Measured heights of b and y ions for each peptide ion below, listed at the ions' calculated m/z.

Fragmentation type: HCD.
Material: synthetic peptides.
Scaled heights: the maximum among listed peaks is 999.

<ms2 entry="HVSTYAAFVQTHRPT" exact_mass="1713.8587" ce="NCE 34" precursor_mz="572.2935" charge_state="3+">
<MZ>120.066 217.118 237.135 255.643 294.642 306.167 324.167 330.161 365.680 370.196 373.219 419.730 425.214 439.214 493.264 510.278 528.783 564.301 588.278 611.326 645.833 659.315 696.357 730.352 739.385 739.873 789.407 838.453 877.420 976.489 985.521 1056.558 1127.596 1290.659</MZ>
<relInt>410 350 659 90 20 70 60 120 100 60 280 110 150 40 110 480 70 50 250 819 50 539 70 939 999 130 20 519 340 60 290 210 120 40</relInt>
<assignment>"y1" "y2" "b2" "y4²⁺" "b5²⁺" "y5²⁺" "b3" "b6²⁺" "b7²⁺" "y6²⁺" "y3" "y7²⁺" "b4" "b8²⁺" "y8²⁺" "y4" "y9²⁺" "y10²⁺" "b5" "y5" "y11²⁺" "b6" "y12²⁺" "b7" "y6" "y13²⁺" "y14²⁺" "y7" "b8" "b9" "y8" "y9" "y10" "y11"</assignment>
</ms2>

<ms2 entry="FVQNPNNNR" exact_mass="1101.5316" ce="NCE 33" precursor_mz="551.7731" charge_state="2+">
<MZ>175.119 247.144 289.162 307.654 375.203 403.205 428.705 489.246 517.248 614.300 728.343 856.402 955.470</MZ>
<relInt>40 140 30 150 90 40 10 20 60 999 579 549 30</relInt>
<assignment>"y1" "b2" "y2" "y5²⁺" "b3" "y3" "y7²⁺" "b4" "y4" "y5" "y6" "y7" "y8"</assignment>
</ms2>

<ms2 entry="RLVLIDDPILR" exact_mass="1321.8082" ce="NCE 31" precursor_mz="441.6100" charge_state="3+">
<MZ>175.119 249.674 270.192 288.203 307.187 369.261 401.287 482.345 498.340 595.429 613.367 710.456 728.394 825.483 841.478</MZ>
<relInt>150 340 30 160 20 280 200 999 959 140 130 130 240 150 20</relInt>
<assignment>"y1" "y4²⁺" "b2" "y2" "y5²⁺" "b3" "y3" "b4" "y4" "b5" "y5" "b6" "y6" "b7" "y7"</assignment>
</ms2>

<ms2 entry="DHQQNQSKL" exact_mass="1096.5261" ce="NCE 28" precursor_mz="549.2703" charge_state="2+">
<MZ>132.102 253.093 260.197 347.229 381.152 483.723 491.757 509.210 589.330 623.253 717.389 751.312 838.344 845.448</MZ>
<relInt>100 999 270 110 280 120 310 150 130 180 150 360 310 609</relInt>
<assignment>"y1" "b2" "y2" "y3" "b3" "b8²⁺" "y8²⁺" "b4" "y5" "b5" "y6" "b6" "b7" "y7"</assignment>
</ms2>

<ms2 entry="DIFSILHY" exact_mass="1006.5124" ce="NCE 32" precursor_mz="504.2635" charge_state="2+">
<MZ>182.081 229.118 319.140 432.224 463.219 545.308 576.303 632.340 779.409</MZ>
<relInt>140 450 999 260 80 130 50 370 519</relInt>
<assignment>"y1" "b2" "y2" "y3" "b4" "y4" "b5" "y5" "y6"</assignment>
</ms2>